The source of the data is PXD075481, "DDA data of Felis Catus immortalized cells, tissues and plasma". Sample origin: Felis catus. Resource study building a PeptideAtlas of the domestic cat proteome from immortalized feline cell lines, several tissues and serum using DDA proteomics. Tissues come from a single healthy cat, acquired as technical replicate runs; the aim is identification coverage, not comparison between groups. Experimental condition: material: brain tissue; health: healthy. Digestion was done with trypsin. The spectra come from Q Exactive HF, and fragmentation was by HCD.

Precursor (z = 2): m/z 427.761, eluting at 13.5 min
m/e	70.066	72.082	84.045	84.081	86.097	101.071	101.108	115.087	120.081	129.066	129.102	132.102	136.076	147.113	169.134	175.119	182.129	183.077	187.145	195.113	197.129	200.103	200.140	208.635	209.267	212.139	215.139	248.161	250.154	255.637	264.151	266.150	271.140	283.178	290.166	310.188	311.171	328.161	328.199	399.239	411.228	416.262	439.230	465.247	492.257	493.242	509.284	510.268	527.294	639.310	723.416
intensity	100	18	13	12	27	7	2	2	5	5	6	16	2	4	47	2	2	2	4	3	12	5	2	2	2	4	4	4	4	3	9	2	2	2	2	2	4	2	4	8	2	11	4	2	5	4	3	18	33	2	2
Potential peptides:
#1 KAQAQPVL (confidence 99%)
Formula: C38H67N11O11; Intensity explained: 80%; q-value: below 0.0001; Taxon: Felis catus; Precursor neutral mass: 853.507 Da; Residues the ladder does not order: K1-A2, P6-V7
Peak identities: {"70.066": "imm(P)", "72.082": "imm(V)", "84.045": "imm(Q-NH3)", "84.081": "imm(K-NH3)", "86.097": "imm(L/I)", "101.071": "imm(Q)", "101.108": "a1", "132.102": "y1", "169.134": "internal-PV-CO", "182.129": "b2-H2O", "197.129": "internal-PV", "200.103": "internal-AQ", "200.140": "b2", "255.637": "b5-NH3++", "264.151": "b5++", "271.140": "internal-AQA", "310.188": "b3-H2O", "311.171": "b3-NH3", "328.161": "internal-QAQ", "328.199": "b3", "399.239": "b4", "509.284": "b5-H2O", "510.268": "b5-NH3", "527.294": "b5", "723.416": "b7"}